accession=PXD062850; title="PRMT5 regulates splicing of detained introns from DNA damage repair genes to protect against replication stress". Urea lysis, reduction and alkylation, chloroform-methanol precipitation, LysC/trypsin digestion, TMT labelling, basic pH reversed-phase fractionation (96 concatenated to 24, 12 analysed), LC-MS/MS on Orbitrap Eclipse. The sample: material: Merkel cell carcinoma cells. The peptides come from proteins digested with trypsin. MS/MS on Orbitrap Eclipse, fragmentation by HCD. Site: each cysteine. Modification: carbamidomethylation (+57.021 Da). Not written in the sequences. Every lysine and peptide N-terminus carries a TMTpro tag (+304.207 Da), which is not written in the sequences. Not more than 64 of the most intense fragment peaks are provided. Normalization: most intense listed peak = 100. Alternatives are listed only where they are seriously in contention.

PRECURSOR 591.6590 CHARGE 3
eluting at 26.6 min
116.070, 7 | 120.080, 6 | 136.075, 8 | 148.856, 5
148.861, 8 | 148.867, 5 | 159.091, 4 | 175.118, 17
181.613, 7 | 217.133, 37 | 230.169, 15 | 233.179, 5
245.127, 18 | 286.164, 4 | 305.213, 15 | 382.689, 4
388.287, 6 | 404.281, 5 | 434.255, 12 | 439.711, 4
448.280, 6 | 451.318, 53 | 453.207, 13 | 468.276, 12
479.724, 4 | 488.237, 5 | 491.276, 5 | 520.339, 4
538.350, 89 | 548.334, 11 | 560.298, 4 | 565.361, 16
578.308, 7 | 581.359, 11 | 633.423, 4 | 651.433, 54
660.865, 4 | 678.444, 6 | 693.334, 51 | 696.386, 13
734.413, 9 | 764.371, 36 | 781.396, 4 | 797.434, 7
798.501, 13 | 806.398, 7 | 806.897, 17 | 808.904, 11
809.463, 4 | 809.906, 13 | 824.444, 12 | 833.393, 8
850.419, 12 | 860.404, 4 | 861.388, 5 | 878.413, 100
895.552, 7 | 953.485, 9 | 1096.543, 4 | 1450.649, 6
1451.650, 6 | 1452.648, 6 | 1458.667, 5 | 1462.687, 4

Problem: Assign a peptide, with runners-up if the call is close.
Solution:
  EGSDANPFLSK - near certain

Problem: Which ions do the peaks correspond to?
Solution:
| m/z | ion |
|---|---|
| 120.080 | imm(F) |
| 217.133 | internal PF-CO |
| 245.127 | internal PF |
| 305.213 | tag ion |
| 434.255 | b1 |
| 448.280 | y5²⁺ |
| 451.318 | y1 |
| 491.276 | b2 |
| 520.339 | y2-H2O |
| 538.350 | y2 |
| 560.298 | b3-H2O |
| 578.308 | b3 |
| 633.423 | y3-H2O |
| 651.433 | y3 |
| 693.334 | b4 |
| 764.371 | b5 |
| 798.501 | y4 |
| 850.419 | a6 |
| 860.404 | b6-H2O |
| 861.388 | b6-NH3 |
| 878.413 | b6 |
| 895.552 | y5 |